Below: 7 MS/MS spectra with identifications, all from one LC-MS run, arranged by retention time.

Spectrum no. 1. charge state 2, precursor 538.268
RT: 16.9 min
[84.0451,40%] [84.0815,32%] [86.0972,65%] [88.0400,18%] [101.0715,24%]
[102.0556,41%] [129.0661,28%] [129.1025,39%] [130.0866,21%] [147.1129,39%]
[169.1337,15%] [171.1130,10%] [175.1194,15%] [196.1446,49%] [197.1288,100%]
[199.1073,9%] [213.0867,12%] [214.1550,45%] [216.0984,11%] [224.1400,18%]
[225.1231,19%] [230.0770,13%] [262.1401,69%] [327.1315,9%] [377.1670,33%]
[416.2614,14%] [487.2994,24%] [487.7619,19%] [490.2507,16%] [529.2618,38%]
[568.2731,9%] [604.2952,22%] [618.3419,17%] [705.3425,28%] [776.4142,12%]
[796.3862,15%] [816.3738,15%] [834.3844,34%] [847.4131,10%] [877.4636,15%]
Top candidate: QIETNLDDK (0.99)
Explained peaks:
[84.0451,40%][Imm-E-H2O] [84.0815,32%][Imm-K-NH3] [86.0972,65%][Imm-L/I] [88.0400,18%][Imm-D] [101.0715,24%][a_1]
[102.0556,41%][Imm-E] [129.0661,28%][?] [129.1025,39%][y_1-H2O] [130.0866,21%][y_1-NH3] [147.1129,39%][y_1]
[169.1337,15%][?] [171.1130,10%][?] [175.1194,15%][?] [196.1446,49%][?] [197.1288,100%][?]
[199.1073,9%][?] [213.0867,12%][?] [214.1550,45%][a_2] [216.0984,11%][internal-TN] [224.1400,18%][b_2-H2O]
[225.1231,19%][b_2-NH3] [230.0770,13%][?] [262.1401,69%][y_2] [327.1315,9%][?] [377.1670,33%][y_3]
[416.2614,14%][?] [487.2994,24%][?] [487.7619,19%][?] [490.2507,16%][y_4] [529.2618,38%][prec-H2O++]
[568.2731,9%][b_5-H2O] [604.2952,22%][y_5] [618.3419,17%][?] [705.3425,28%][y_6] [776.4142,12%][?]
[796.3862,15%][b_7-H2O] [816.3738,15%][y_7-H2O] [834.3844,34%][y_7] [847.4131,10%][?] [877.4636,15%][?]

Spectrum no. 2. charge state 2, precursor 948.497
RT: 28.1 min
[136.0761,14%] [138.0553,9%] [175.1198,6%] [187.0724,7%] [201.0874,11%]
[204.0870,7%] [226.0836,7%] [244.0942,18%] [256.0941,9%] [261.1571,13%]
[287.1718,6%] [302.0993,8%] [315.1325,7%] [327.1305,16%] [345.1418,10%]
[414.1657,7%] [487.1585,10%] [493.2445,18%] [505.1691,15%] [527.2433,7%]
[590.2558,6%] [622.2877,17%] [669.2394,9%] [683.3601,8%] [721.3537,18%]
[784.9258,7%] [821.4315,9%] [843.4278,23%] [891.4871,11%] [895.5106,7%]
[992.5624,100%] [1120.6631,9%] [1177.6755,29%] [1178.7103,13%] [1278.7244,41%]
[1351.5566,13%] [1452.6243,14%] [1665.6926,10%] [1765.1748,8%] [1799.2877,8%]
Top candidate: DASAC[+57.0215]ITGKPIVSGGIHGR (0.99)
Explained peaks:
[136.0761,14%][?] [138.0553,9%][?] [175.1198,6%][y_1] [187.0724,7%][b_2] [201.0874,11%][?]
[204.0870,7%][?] [226.0836,7%][?] [244.0942,18%][?] [256.0941,9%][b_3-H2O] [261.1571,13%][?]
[287.1718,6%][internal-TGK] [302.0993,8%][?] [315.1325,7%][?] [327.1305,16%][b_4-H2O] [345.1418,10%][b_4]
[414.1657,7%][?] [487.1585,10%][b_5-H2O] [493.2445,18%][?] [505.1691,15%][b_5] [527.2433,7%][?]
[590.2558,6%][?] [622.2877,17%][?] [669.2394,9%][?] [683.3601,8%][y_7] [721.3537,18%][?]
[784.9258,7%][?] [821.4315,9%][?] [843.4278,23%][?] [891.4871,11%][?] [895.5106,7%][y_9]
[992.5624,100%][y_10] [1120.6631,9%][y_11] [1177.6755,29%][y_12] [1178.7103,13%][?] [1278.7244,41%][y_13]
[1351.5566,13%][?] [1452.6243,14%][?] [1665.6926,10%][?] [1765.1748,8%][?] [1799.2877,8%][?]

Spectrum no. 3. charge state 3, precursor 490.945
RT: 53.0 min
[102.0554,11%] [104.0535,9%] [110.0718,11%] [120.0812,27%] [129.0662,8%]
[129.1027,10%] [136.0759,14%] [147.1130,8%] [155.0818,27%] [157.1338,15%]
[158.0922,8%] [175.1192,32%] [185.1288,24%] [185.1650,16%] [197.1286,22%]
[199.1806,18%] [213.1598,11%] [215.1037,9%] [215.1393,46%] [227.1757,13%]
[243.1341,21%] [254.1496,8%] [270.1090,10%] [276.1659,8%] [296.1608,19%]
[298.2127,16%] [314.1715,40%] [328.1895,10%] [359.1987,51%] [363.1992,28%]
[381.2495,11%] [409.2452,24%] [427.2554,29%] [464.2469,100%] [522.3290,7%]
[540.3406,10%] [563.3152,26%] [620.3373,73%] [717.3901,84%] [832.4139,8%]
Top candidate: EIALLVDPGVTSTR (0.99)
Explained peaks:
[102.0554,11%][a_1] [104.0535,9%][?] [110.0718,11%][?] [120.0812,27%][?] [129.0662,8%][?]
[129.1027,10%][?] [136.0759,14%][?] [147.1130,8%][?] [155.0818,27%][internal-PG] [157.1338,15%][internal-IA-CO]
[158.0922,8%][y_1-NH3] [175.1192,32%][y_1] [185.1288,24%][internal-IA] [185.1650,16%][internal-LV-CO] [197.1286,22%][?]
[199.1806,18%][internal-LL-CO] [213.1598,11%][internal-LV] [215.1037,9%][internal-VD] [215.1393,46%][a_2] [227.1757,13%][internal-LL]
[243.1341,21%][b_2] [254.1496,8%][internal-PGV] [270.1090,10%][internal-DPG] [276.1659,8%][y_2] [296.1608,19%][b_3-H2O]
[298.2127,16%][internal-IAL] [314.1715,40%][b_3] [328.1895,10%][internal-LVD] [359.1987,51%][y_7++] [363.1992,28%][y_3]
[381.2495,11%][?] [409.2452,24%][b_4-H2O] [427.2554,29%][b_4] [464.2469,100%][y_4] [522.3290,7%][b_5-H2O]
[540.3406,10%][b_5] [563.3152,26%][y_5] [620.3373,73%][y_6] [717.3901,84%][y_7] [832.4139,8%][y_8]

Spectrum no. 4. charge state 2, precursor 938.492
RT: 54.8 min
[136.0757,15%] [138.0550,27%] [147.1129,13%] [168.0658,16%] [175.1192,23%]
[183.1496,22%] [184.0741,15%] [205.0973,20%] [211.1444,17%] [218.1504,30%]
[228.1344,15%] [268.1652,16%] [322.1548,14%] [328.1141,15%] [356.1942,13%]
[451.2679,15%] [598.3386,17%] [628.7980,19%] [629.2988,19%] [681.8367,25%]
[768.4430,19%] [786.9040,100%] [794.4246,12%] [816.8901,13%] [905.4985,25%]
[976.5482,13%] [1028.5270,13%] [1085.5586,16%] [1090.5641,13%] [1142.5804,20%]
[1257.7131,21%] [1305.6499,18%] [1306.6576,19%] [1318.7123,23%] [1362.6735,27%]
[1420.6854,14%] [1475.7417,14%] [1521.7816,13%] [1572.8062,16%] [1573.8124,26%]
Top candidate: FGVPLGYGGPHAGFMAVAK (0.90)
Explained peaks:
[136.0757,15%][Imm-Y] [138.0550,27%][?] [147.1129,13%][y_1] [168.0658,16%][?] [175.1192,23%][?]
[183.1496,22%][internal-PL-CO] [184.0741,15%][?] [205.0973,20%][b_2] [211.1444,17%][internal-PL] [218.1504,30%][y_2]
[228.1344,15%][?] [268.1652,16%][internal-PLG] [322.1548,14%][?] [328.1141,15%][?] [356.1942,13%][?]
[451.2679,15%][?] [598.3386,17%][?] [628.7980,19%][?] [629.2988,19%][?] [681.8367,25%][y_14++]
[768.4430,19%][?] [786.9040,100%][y_16++] [794.4246,12%][y_8] [816.8901,13%][?] [905.4985,25%][?]
[976.5482,13%][?] [1028.5270,13%][y_10] [1085.5586,16%][y_11] [1090.5641,13%][?] [1142.5804,20%][y_12]
[1257.7131,21%][?] [1305.6499,18%][y_13] [1306.6576,19%][y_13 M+1] [1318.7123,23%][?] [1362.6735,27%][y_14]
[1420.6854,14%][?] [1475.7417,14%][y_15] [1521.7816,13%][?] [1572.8062,16%][y_16] [1573.8124,26%][y_16 M+1]

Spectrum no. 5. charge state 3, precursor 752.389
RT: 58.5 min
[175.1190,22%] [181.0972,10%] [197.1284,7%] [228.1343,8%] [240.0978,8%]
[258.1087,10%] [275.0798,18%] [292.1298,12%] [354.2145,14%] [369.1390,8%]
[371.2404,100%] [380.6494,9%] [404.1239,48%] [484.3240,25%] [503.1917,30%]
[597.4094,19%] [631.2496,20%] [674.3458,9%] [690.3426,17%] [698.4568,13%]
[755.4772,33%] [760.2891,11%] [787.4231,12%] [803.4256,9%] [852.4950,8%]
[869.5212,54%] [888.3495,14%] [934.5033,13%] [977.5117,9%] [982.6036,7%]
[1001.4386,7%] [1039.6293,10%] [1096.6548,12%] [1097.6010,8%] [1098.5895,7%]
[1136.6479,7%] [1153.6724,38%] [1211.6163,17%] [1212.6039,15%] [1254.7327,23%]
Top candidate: C[+57.0215]NEVQEQLTGGGLNGTLIPVR (0.99)
Explained peaks:
[175.1190,22%][y_1] [181.0972,10%][?] [197.1284,7%][internal-PV] [228.1343,8%][internal-VQ] [240.0978,8%][internal-QE-H2O]
[258.1087,10%][internal-QE] [275.0798,18%][b_2] [292.1298,12%][?] [354.2145,14%][y_3-NH3] [369.1390,8%][?]
[371.2404,100%][y_3] [380.6494,9%][?] [404.1239,48%][b_3] [484.3240,25%][y_4] [503.1917,30%][b_4]
[597.4094,19%][y_5] [631.2496,20%][b_5] [674.3458,9%][?] [690.3426,17%][?] [698.4568,13%][y_6]
[755.4772,33%][y_7] [760.2891,11%][b_6] [787.4231,12%][?] [803.4256,9%][?] [852.4950,8%][y_8-NH3]
[869.5212,54%][y_8] [888.3495,14%][b_7] [934.5033,13%][?] [977.5117,9%][?] [982.6036,7%][y_9]
[1001.4386,7%][b_8] [1039.6293,10%][y_10] [1096.6548,12%][y_11] [1097.6010,8%][?] [1098.5895,7%][?]
[1136.6479,7%][y_12-NH3] [1153.6724,38%][y_12] [1211.6163,17%][?] [1212.6039,15%][?] [1254.7327,23%][?]

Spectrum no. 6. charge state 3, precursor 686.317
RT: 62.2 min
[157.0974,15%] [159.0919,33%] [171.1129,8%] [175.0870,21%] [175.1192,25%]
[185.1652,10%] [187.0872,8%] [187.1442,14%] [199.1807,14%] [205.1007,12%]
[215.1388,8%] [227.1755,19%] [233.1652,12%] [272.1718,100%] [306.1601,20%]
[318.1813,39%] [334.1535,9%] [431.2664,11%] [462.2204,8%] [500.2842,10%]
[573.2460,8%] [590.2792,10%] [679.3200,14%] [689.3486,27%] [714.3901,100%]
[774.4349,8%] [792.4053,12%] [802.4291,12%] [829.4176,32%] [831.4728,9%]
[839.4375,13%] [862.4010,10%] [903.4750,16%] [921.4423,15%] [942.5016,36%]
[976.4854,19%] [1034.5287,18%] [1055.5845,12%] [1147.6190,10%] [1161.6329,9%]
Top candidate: FWSVDDSMIHTEYSALR (0.90)
Explained peaks:
[157.0974,15%][?] [159.0919,33%][Imm-W] [171.1129,8%][?] [175.0870,21%][?] [175.1192,25%][y_1]
[185.1652,10%][?] [187.0872,8%][?] [187.1442,14%][?] [199.1807,14%][?] [205.1007,12%][?]
[215.1388,8%][?] [227.1755,19%][?] [233.1652,12%][?] [272.1718,100%][?] [306.1601,20%][a_2]
[318.1813,39%][?] [334.1535,9%][b_2] [431.2664,11%][?] [462.2204,8%][?] [500.2842,10%][?]
[573.2460,8%][?] [590.2792,10%][?] [679.3200,14%][?] [689.3486,27%][?] [714.3901,100%][?]
[774.4349,8%][?] [792.4053,12%][?] [802.4291,12%][?] [829.4176,32%][?] [831.4728,9%][?]
[839.4375,13%][?] [862.4010,10%][y_15++] [903.4750,16%][?] [921.4423,15%][?] [942.5016,36%][?]
[976.4854,19%][y_8] [1034.5287,18%][?] [1055.5845,12%][?] [1147.6190,10%][?] [1161.6329,9%][?]
Likely co-fragmented peptide: GLFIIDPSQNLR (2+, m/z 686.88): b_2 171.1129, b_3 318.1813, b_4 431.2664, y_6 714.3901, y_7 829.4176, y_8 942.5016, y_9 1055.5845

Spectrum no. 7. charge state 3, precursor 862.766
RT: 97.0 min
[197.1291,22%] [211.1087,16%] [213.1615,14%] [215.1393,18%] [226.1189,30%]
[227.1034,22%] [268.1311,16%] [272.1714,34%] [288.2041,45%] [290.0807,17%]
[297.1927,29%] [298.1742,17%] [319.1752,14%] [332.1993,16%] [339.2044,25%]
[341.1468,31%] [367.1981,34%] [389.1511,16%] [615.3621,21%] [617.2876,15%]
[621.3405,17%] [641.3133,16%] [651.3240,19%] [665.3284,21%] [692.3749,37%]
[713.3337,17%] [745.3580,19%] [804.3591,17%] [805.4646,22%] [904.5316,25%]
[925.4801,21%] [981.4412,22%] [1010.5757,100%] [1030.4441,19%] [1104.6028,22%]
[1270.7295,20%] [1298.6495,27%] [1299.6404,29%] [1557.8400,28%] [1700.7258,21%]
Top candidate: EC[+57.0215]VPAGVMGQPQDIAEVIAFLADR (0.90)
Explained peaks:
[197.1291,22%][?] [211.1087,16%][?] [213.1615,14%][?] [215.1393,18%][?] [226.1189,30%][internal-PAG]
[227.1034,22%][?] [268.1311,16%][?] [272.1714,34%][?] [288.2041,45%][?] [290.0807,17%][b_2]
[297.1927,29%][?] [298.1742,17%][?] [319.1752,14%][?] [332.1993,16%][internal-IAF] [339.2044,25%][?]
[341.1468,31%][internal-PQD] [367.1981,34%][?] [389.1511,16%][b_3] [615.3621,21%][?] [617.2876,15%][?]
[621.3405,17%][y_5] [641.3133,16%][?] [651.3240,19%][?] [665.3284,21%][?] [692.3749,37%][y_6]
[713.3337,17%][b_7] [745.3580,19%][?] [804.3591,17%][?] [805.4646,22%][y_7] [904.5316,25%][y_8]
[925.4801,21%][?] [981.4412,22%][?] [1010.5757,100%][?] [1030.4441,19%][?] [1104.6028,22%][y_10]
[1270.7295,20%][?] [1298.6495,27%][?] [1299.6404,29%][?] [1557.8400,28%][y_14] [1700.7258,21%][?]

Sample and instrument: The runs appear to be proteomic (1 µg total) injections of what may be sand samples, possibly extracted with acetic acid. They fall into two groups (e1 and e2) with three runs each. Protease: trypsin. Which fragmentation method? HCD.